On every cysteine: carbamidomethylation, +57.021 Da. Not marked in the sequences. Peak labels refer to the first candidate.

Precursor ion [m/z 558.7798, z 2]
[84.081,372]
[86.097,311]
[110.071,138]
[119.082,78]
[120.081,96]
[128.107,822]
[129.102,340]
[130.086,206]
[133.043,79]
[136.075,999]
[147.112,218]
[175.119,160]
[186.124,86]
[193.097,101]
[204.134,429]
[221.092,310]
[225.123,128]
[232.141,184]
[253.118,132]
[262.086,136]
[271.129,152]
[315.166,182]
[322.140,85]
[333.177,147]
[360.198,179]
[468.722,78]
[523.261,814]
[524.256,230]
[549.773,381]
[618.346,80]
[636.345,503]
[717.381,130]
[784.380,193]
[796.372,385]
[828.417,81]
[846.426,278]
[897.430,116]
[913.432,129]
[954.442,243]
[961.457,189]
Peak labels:
| m/z | ion |
|---|---|
| 147.11 | y1 |
| 204.13 | y2 |
| 333.18 | y3 |
| 717.38 | y6 |
| 846.43 | y7 |
| 961.46 | y8 |
| 271.13 | b2 |
| 784.38 | b6 |
| 913.43 | b7 |
| 129.10 | y1-H2O |
| 130.09 | y1-NH3 |
| 186.12 | y2-H2O |
| 315.17 | y3-H2O |
| 828.42 | y7-H2O |
| 253.12 | b2-H2O |
| 128.11 | a1 |
| 549.77 | parent-H2O++ |
| 84.08 | imm(K-NH3) |
| 86.10 | imm(L/I) |
First choice: [Acetyl]-LDELRDEGK 0.90
Modified residues: acetylation on the N-terminus | Molecular formula: C46H77N13O19 | Share of listed intensity explained: 48% | Stretches of unproven order: L4-D6

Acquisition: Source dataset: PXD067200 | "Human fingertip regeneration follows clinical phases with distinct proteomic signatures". The sample material stems from Homo sapiens. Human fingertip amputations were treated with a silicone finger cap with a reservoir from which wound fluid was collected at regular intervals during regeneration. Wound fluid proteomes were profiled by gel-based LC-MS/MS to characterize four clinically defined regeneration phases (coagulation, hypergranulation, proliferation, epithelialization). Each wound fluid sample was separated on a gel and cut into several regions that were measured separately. The sample: material: wound fluid; clinical group: fingertip amputation wound; treatment: silicone finger cap. Digestion of the proteins employed trypsin. Mass spectrometer: Q Exactive HF.